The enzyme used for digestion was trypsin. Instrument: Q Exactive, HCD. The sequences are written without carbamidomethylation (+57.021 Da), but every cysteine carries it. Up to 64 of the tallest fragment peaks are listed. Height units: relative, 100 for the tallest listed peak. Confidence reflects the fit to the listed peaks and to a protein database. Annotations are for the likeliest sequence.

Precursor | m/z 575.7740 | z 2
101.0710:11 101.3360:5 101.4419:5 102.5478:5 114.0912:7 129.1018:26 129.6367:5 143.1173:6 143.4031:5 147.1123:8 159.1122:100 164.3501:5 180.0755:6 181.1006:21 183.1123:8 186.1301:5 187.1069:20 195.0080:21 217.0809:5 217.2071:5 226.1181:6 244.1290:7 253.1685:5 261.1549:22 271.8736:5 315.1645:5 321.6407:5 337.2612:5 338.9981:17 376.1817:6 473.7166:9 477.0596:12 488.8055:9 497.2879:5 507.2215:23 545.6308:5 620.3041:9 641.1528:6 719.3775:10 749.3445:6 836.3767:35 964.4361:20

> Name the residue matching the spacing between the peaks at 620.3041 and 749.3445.
The step is 129.0404; glutamate (E) has residue mass 129.0426 and matches it.

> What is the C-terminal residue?
It is lysine (K).

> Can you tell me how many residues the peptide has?
10 residues long.

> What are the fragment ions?
  147.1123 y1+
  261.1549 y2+
  376.1817 y3+
  507.2215 y4+
  620.3041 y5+
  749.3445 y6+
  836.3767 y7+
  964.4361 y8+
  187.1069 b2+
  315.1645 b3+
  129.1018 y1-H2O+
  244.1290 y2-NH3+
  473.7166 y8-H2O++
  159.1122 a2+
  217.0809 int. SE
  101.0710 imm. Q

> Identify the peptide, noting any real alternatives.
SVQSEIMDNK, very high, 99%

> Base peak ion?
m/z 159.1122: a2+, the first 2 residues (SV), charge 1+, minus CO.

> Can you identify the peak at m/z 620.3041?
The m/z 620.3041 peak is y5+, meaning the last 5 residues (IMDNK), charge 1+.